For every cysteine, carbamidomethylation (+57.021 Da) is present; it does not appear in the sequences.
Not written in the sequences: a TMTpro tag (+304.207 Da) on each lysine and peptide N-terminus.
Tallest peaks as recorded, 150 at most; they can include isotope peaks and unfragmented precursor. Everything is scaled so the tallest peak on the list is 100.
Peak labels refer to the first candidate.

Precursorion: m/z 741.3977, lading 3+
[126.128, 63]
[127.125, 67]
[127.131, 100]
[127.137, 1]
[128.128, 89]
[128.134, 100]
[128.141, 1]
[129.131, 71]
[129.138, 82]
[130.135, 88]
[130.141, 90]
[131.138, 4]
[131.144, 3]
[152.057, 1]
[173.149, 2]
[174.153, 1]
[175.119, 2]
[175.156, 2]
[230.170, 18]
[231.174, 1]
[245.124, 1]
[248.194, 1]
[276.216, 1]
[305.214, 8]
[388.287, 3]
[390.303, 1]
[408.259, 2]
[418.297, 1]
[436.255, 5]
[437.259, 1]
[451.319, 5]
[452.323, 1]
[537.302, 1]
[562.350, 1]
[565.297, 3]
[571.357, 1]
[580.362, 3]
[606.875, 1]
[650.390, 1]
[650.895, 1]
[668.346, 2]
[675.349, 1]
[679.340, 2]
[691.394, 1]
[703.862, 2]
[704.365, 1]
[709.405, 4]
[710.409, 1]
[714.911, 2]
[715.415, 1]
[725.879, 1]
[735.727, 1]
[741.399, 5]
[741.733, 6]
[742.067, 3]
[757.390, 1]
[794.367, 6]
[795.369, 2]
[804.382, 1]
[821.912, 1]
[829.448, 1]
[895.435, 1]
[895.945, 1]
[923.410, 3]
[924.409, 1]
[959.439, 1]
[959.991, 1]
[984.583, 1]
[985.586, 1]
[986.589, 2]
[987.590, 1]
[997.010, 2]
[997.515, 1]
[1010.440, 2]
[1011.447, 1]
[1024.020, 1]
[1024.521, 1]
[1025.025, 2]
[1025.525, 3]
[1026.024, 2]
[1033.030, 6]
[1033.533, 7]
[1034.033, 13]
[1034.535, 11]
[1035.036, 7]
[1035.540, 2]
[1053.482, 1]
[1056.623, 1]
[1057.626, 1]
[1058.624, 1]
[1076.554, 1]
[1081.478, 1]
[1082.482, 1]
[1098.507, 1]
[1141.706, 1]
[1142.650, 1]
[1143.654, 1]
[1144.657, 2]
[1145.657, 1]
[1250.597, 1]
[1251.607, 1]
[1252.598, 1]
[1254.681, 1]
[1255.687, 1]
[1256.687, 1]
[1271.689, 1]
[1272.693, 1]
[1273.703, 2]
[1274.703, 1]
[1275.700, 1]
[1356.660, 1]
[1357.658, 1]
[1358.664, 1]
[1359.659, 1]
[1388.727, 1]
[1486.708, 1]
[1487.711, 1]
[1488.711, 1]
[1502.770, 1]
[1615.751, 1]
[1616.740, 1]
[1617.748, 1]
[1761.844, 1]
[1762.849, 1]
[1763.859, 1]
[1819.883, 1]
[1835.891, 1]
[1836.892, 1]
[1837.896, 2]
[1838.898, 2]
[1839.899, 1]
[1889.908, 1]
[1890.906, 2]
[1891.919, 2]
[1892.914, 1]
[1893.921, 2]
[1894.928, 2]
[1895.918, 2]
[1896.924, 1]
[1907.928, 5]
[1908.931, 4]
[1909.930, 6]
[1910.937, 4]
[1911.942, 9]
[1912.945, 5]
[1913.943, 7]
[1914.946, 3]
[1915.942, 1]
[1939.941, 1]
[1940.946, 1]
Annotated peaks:
m/z 451.32: y1
m/z 580.36: y2
m/z 709.41: y3
m/z 1141.71: y4
m/z 571.36: y4++
m/z 606.88: y5++
m/z 650.39: y6++
m/z 714.91: y7++
m/z 829.45: y9++
m/z 436.26: b1
m/z 565.30: b2
m/z 679.34: b3
m/z 794.37: b4
m/z 923.41: b5
m/z 1010.44: b6
m/z 1081.48: b7
m/z 757.39: b8++
m/z 821.91: b9++
m/z 562.35: y2-H2O
m/z 691.39: y3-H2O
m/z 408.26: a1
m/z 537.30: a2
m/z 1053.48: a7
m/z 735.73: parent-NH3+++
m/z 741.40: parent+++
m/z 305.21: tag ion
m/z 126.13: reporter
m/z 127.13: reporter
m/z 127.13: reporter
m/z 127.14: reporter
m/z 128.13: reporter
m/z 128.13: reporter
m/z 128.14: reporter
m/z 129.13: reporter
m/z 129.14: reporter
m/z 130.14: reporter
m/z 130.14: reporter
m/z 131.14: reporter
m/z 131.14: reporter
m/z 437.26: b1 isotope
m/z 452.32: y1 isotope
m/z 650.90: y6++ isotope
m/z 710.41: y3 isotope
m/z 715.42: y7++ isotope
m/z 741.73: parent+++ isotope
m/z 742.07: parent+++ 2nd isotope
m/z 795.37: b4 isotope
m/z 924.41: b5 isotope
m/z 1011.45: b6 isotope
m/z 1082.48: b7 isotope
Peptide: MENDESAKEEK, near certain, 99%
Theoretical neutral mass: 2221.1718 Da
Backbone bonds with an ion: 10 of 10
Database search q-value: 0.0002
From protein: Myelin expression factor 2 (MYEF2, Q9P2K5)
Position in protein: 54-64
Organism: Homo sapiens
Precursor neutral mass: 2221.171 Da

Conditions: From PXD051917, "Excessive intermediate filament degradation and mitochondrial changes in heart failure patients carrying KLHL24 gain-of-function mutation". Sample organism: Homo sapiens. The proteins were cleaved with trypsin. Fragment spectra were generated by HCD and measured on Orbitrap Exploris 480.